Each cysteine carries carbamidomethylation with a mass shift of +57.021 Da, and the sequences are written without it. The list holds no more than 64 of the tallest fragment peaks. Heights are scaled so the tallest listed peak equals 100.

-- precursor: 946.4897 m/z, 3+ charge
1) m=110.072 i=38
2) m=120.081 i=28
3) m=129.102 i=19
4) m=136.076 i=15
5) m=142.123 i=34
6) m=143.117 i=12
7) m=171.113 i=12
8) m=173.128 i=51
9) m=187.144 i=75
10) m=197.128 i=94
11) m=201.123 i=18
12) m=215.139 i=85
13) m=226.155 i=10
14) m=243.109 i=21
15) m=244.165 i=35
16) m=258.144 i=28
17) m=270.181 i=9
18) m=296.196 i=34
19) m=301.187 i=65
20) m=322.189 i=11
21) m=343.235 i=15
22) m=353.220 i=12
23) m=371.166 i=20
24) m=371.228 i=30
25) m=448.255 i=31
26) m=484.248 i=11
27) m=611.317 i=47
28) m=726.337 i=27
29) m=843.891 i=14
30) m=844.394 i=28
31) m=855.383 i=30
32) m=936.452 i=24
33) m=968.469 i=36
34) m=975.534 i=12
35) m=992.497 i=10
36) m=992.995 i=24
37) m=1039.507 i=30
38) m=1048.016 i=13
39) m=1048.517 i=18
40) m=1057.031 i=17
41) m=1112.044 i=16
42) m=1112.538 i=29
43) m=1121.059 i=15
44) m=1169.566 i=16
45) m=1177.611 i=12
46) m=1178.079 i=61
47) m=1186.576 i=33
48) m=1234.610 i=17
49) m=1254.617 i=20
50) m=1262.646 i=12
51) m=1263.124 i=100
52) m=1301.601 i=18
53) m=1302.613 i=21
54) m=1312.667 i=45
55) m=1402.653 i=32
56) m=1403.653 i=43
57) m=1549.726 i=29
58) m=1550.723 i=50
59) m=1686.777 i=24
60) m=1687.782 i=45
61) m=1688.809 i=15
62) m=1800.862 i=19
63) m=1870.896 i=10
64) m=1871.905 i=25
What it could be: {"ITVGLNQQIALHFTDFALEDYFGPK": "high"}
Modified residues: none; Elemental formula: C133H197N31O38; Theoretical neutral mass: 2836.4436 Da; Bonds covered: 17 of 24; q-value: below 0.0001; Organism: Mus musculus; Order not fixed by the main ion series: I1-T2, V3-G4, L5-Q8, A10-L11, P24-K25
Peak labels:
ion	m/z
y(2) +PK	244.165
y(3) +G	301.187
y(4) +F	448.255
y(5) +Y	611.317
y(6) +D	726.337
y(7) +E	855.383
y(8) +L	968.469
y(9) +A	1039.507
y(10) +F	1186.576
y(11) +D	1301.601
y(12) +T	1402.653
y(13) +F	1549.726
y(14) +H	1686.777
y(14)^2	843.891
y(16) +AL	1870.896
y(17)^2 +I	992.497
b(2) +IT	215.139
b(4) +VG	371.228
y(1)-H2O	129.102
y(2)-H2O	226.155
y(18)-NH3^2	1048.016
y(19)-NH3^2	1112.044
b(2)-H2O	197.128
b(3)-H2O	296.196
b(4)-H2O	353.220
a(2)	187.144
a(4)	343.235
int. GL-CO	143.117
int. GL	171.113
int. TV-CO	173.128
int. TV	201.123
int. NQ	243.109
int. TVG	258.144
int. VGL	270.181
int. ALH	322.189
int. NQQ	371.166
int. LNQQ	484.248
imm. H	110.072
imm. F	120.081
imm. Y	136.076
y(14)^2 isotope	844.394
y(18)-NH3^2 isotope	1048.517
y(19)-NH3^2 isotope	1112.538
y(11) isotope	1302.613
y(12) isotope	1403.653
y(13) isotope	1550.723
y(14) isotope	1687.782

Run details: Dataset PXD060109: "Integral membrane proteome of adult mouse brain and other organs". The material is from Mus musculus. Label-free quantitative proteomics of integral membrane fractions from brain and other organs of adult wild-type mice, used to compare the abundance of calcium transport systems (PMCA, NCX, SERCA) across tissues. There is one run per tissue. Enzymatic digestion was performed using trypsin.